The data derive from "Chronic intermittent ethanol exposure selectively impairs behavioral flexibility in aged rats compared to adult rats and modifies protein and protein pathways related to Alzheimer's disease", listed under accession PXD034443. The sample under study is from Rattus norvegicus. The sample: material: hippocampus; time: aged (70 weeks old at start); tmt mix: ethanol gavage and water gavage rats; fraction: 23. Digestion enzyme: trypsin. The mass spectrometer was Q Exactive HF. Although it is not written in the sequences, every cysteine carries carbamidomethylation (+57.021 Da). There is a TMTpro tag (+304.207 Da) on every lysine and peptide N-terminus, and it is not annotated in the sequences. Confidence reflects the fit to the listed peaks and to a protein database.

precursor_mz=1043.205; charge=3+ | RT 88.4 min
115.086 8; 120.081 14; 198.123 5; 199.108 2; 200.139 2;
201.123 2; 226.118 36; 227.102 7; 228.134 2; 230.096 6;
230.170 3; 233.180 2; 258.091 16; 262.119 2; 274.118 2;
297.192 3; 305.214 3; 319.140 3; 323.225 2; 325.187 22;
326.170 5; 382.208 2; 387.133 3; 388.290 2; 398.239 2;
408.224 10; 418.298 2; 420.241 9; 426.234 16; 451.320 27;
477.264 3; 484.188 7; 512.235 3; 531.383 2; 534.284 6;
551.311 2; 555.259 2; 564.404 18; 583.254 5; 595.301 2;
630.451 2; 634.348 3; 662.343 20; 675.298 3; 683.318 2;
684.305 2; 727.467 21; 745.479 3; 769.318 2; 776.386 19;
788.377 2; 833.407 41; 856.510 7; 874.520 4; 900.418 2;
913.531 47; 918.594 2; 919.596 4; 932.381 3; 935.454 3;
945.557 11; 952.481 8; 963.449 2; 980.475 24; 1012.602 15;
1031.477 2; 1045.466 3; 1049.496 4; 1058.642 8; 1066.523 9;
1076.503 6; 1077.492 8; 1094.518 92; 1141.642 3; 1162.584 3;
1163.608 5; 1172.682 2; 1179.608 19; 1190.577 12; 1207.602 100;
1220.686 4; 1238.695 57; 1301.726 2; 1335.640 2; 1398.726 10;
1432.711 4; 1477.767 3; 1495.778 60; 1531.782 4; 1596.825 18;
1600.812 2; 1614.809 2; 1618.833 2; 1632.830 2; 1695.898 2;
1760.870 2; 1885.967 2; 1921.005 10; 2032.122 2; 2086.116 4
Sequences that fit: {"DGGQNGFNIPQVTPCPEVGEYLK": "near certain, 99%"}
Chemical formula: C126[13C]14H217N31[15N]4O43S
Bonds covered: 21 of 22
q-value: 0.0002
Observed mass: 3126.593 Da
Residues whose order the peaks leave open: P10-Q11
Interpreted peaks:
120.081 F immonium
198.123 internal PQ-CO
199.108 internal TP
200.139 internal NI-CO
201.123 internal VT
226.118 internal PQ
227.102 internal PE
228.134 internal NI
230.096 internal PC-CO
258.091 internal PC
262.119 internal FN
305.214 cleaved tag
319.140 internal NGF
325.187 internal NIP
326.170 internal PEV
387.133 internal CPE
420.241 b(1)+
426.234 internal PQVT
451.320 y(1)+
477.264 b(2)+
484.188 internal PCPE
512.235 internal PEVGE
534.284 b(3)+
564.404 y(2)+
583.254 internal PCPEV
634.348 a(4)+
662.343 b(4)+
675.298 internal PEVGEY
683.318 internal PQVTPC
727.467 y(3)+
776.386 b(5)+
833.407 b(6)+
856.510 y(4)+
913.531 y(5)+
952.481 a(7)+
963.449 b(7)-NH3+
980.475 b(7)+
1012.602 y(6)+
1066.523 a(8)+
1076.503 b(8)-H2O+
1077.492 b(8)-NH3+
1094.518 b(8)+
1141.642 y(7)+
1179.608 a(9)+
1190.577 b(9)-NH3+
1207.602 b(9)+
1220.686 y(8)-H2O+
1238.695 y(8)+
1398.726 y(9)+
1432.711 b(11)+
1477.767 y(10)-H2O+
1495.778 y(10)+
1531.782 b(12)+
1596.825 y(11)+
1614.809 b(13)-H2O+
1632.830 b(13)+
1695.898 y(12)+
1921.005 y(14)+